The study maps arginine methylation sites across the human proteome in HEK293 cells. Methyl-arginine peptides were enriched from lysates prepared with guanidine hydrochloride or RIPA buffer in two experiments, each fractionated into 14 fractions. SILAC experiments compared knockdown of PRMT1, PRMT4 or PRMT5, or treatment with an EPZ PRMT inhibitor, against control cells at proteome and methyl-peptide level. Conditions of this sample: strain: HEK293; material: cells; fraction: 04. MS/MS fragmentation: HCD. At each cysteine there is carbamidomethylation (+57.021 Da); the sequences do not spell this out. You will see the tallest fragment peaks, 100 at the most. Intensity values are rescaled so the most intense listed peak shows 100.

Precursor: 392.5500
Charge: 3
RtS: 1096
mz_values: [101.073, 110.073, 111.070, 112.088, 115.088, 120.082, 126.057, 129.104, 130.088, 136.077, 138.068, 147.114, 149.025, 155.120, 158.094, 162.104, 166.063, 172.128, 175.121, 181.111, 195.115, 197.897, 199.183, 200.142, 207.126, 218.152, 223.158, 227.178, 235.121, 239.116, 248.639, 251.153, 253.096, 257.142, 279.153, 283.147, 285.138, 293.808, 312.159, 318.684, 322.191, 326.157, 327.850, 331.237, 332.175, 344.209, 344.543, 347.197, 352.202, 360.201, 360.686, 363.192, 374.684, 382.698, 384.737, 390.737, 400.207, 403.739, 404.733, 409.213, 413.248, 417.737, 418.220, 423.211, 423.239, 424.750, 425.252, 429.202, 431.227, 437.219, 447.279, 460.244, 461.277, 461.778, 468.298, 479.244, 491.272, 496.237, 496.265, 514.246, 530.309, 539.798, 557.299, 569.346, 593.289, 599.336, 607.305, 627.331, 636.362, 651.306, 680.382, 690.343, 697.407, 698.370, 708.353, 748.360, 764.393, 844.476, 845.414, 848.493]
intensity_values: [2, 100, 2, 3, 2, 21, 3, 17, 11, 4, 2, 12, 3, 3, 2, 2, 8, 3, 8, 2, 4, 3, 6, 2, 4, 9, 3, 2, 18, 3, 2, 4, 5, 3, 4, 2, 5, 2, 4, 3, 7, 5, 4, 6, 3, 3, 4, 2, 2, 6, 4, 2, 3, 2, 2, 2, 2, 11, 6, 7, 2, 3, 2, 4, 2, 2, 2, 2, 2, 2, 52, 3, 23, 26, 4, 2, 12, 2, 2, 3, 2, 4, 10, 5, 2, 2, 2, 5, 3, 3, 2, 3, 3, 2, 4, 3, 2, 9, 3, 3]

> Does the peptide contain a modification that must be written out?
No reportable modification.

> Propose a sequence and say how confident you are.
PPHFQTHLAK
P(correct): 99%

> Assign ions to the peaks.
101.073 imm Q, 110.073 imm H, 120.082 imm F, 129.104 y1-H2O+, 130.088 y1-NH3+, 147.114 y1+, 195.115 b2+, 200.142 y2-H2O+, 218.152 y2+, 322.191 int(HLA), 327.850 y8+++, 331.237 y3+, 332.175 b3+, 352.202 int(THL), 360.201 y9+++, 423.211 b7++, 423.239 int(THLA), 468.298 y4+, 479.244 b4+, 491.272 y8++, 514.246 int(HFQT), 539.798 y9++, 569.346 y5+, 607.305 b5+, 680.382 y6-NH3+, 690.343 b6-H2O+, 697.407 y6+, 708.353 b6+, 748.360 int(PHFQTH), 844.476 y7+, 845.414 b7+